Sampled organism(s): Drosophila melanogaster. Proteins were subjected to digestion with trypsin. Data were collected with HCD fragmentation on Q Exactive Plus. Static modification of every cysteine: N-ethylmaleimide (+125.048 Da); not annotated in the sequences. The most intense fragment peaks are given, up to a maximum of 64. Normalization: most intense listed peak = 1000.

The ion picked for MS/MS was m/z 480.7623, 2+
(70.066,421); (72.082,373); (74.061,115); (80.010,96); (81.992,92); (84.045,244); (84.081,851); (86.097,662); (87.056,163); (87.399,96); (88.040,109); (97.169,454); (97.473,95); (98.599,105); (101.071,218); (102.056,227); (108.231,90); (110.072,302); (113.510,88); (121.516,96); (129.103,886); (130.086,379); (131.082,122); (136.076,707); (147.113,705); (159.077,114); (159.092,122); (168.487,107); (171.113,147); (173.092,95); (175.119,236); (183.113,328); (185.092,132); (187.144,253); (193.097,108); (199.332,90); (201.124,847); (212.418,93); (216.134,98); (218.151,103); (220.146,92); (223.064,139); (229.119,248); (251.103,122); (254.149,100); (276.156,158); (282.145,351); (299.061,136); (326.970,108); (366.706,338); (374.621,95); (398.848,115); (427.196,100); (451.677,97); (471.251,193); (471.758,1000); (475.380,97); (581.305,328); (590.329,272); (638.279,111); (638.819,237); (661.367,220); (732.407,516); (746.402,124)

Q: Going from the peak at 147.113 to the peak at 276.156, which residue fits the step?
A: Measured gap 129.043 versus residue mass 129.043: a match to glutamate (E).

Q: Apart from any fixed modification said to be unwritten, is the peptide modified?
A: Negative.

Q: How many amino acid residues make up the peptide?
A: Peptide length = 8 residues.

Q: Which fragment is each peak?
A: {"72.082": "immonium V", "84.045": "immonium E-H2O", "84.081": "immonium K-NH3", "102.056": "a1", "129.103": "y1-H2O", "130.086": "y1-NH3", "147.113": "y1", "159.092": "immonium W", "201.124": "a2", "229.119": "b2", "276.156": "y2", "282.145": "b3-H2O", "366.706": "y6(2+)", "471.758": "parent-H2O(2+)", "590.329": "y4", "661.367": "y5", "732.407": "y6"}

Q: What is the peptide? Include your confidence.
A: EVAAWKEK
Match confidence: very strong, 98%

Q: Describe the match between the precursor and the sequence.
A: Taking 480.7611 as the calculated m/z, the error equals +2.5 ppm.

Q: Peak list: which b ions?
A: b2.